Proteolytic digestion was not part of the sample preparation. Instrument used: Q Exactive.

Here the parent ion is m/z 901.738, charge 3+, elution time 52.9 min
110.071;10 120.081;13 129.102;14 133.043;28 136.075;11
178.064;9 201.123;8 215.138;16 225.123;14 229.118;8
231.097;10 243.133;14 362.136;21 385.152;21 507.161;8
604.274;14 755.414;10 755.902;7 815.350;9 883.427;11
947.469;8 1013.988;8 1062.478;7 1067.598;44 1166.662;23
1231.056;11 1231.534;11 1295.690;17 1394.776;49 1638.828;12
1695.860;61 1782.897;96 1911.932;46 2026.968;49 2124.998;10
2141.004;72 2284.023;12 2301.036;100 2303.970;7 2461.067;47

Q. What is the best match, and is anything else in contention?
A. ELC(cam)C(cam)NDESGEDVEVPYVRYTIR (99%)

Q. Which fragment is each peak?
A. imm C(cam) at 133.043, imm Y at 136.075, int VE-28 at 201.123, a2 at 215.138, b2-18 at 225.123, int VE at 229.118, b2 at 243.133, b3-18 at 385.152, y16-18(2+) at 947.469, y17(2+) at 1013.988, y8 at 1067.598, y9 at 1166.662, y11 at 1394.776, y13 at 1638.828, y14 at 1695.860, y15 at 1782.897, y16 at 1911.932, y17 at 2026.968, y18 at 2141.004, y19-17 at 2284.023, y19 at 2301.036, y20 at 2461.067

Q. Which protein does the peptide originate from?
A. Ubiquitin-like modifier-activating enzyme 1 (Uba1, Q02053), residues 1037 to 1058.